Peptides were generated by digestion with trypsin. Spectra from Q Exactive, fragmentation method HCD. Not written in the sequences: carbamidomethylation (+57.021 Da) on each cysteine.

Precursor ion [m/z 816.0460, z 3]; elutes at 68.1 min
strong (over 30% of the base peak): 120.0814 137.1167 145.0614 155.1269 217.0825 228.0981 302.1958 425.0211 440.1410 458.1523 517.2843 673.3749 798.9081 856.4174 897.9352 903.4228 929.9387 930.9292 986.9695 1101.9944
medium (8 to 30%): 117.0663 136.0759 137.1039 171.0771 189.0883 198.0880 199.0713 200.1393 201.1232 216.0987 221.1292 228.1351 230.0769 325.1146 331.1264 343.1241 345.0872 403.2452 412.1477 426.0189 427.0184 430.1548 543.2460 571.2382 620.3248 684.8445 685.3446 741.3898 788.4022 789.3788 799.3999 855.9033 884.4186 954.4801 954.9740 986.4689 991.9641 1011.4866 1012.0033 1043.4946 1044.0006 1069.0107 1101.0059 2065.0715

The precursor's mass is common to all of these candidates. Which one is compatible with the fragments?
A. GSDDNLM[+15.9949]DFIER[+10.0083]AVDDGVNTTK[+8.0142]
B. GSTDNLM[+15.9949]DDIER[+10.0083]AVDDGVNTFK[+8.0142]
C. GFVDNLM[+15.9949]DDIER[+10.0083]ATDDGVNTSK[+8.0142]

The answer is B.

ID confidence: 99%
Peak assignments:
ion	m/z
a2	117.0663
imm. F	120.0814
y1-H2O	137.1167
b2	145.0614
y1	155.1269
int(ST-H2O)	171.0771
int(ST)	189.0883
int(NT-H2O)	198.0880
int(TD-H2O)	199.0713
int(NL-CO)	200.1393
int(NT)	216.0987
int(TD)	217.0825
b3-H2O	228.0981
int(NL)	228.1351
int(DN)	230.0769
y2	302.1958
int(TDN)	331.1264
b4-H2O	343.1241
y3	403.2452
b5-NH3	458.1523
y4	517.2843
b6-NH3	571.2382
y11²⁺	620.3248
y6	673.3749
y12²⁺	684.8445
y12²⁺ 13C	685.3446
y13²⁺	741.3898
y7	788.4022
y14²⁺	798.9081
y15²⁺	856.4174
y16-CH4SO²⁺	897.9352
y8	903.4228
y16²⁺	929.9387
y17-CH4SO²⁺	954.4801
y17-CH4SO²⁺ 13C	954.9740
y17²⁺	986.4689
y18²⁺	1043.4946
y18²⁺ 13C	1044.0006
y19-CH4SO²⁺	1069.0107
y19²⁺	1101.0059